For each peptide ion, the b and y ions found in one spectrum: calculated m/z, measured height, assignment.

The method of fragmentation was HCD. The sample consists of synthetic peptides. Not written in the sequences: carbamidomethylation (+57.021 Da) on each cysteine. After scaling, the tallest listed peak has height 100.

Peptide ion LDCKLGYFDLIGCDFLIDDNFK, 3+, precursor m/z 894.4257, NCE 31
mz[147.113]=11 (y1);mz[229.118]=29 (b2);mz[294.181]=18 (y2);mz[376.185]=22 (y6++)
mz[389.149]=20 (b3);mz[408.224]=32 (y3);mz[425.710]=2 (b7++);mz[499.244]=7 (b8++)
mz[517.244]=15 (b4);mz[523.251]=47 (y4);mz[556.758]=70 (b9++);mz[613.300]=13 (b10++)
mz[630.328]=24 (b5);mz[638.278]=98 (y5);mz[643.790]=3 (y10++);mz[669.842]=1 (b11++)
mz[687.349]=15 (b6);mz[728.842]=1 (y12++);mz[751.362]=100 (y6);mz[835.881]=2 (b14++)
mz[850.413]=24 (b7);mz[864.446]=65 (y7);mz[909.415]=1 (b15++);mz[997.481]=22 (b8)
mz[1011.515]=43 (y8);mz[1112.508]=65 (b9);mz[1126.542]=37 (y9);mz[1147.064]=2 (y19++)
mz[1225.592]=43 (b10);mz[1286.572]=21 (y10);mz[1338.676]=9 (b11);mz[1343.594]=97 (y11)
mz[1395.698]=4 (b12);mz[1456.678]=13 (y12)

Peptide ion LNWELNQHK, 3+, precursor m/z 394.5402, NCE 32
mz[147.113]=24 (y1);mz[228.134]=31 (b2);mz[263.640]=5 (y4++);mz[284.172]=66 (y2)
mz[320.182]=11 (y5++);mz[384.704]=7 (y6++);mz[412.230]=15 (y3);mz[414.214]=5 (b3)
mz[477.743]=10 (y7++);mz[526.273]=68 (y4);mz[534.765]=5 (y8++);mz[543.256]=5 (b4)
mz[639.357]=100 (y5);mz[768.400]=88 (y6);mz[954.479]=3 (y7)

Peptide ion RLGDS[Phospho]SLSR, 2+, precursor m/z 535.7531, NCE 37
mz[175.119]=100 (y1);mz[262.151]=26 (y2);mz[270.192]=20 (b2);mz[327.214]=8 (b3)
mz[375.235]=10 (y3);mz[442.241]=84 (b4);mz[462.267]=45 (y4);mz[801.314]=3 (y7)
mz[809.355]=5 (b7)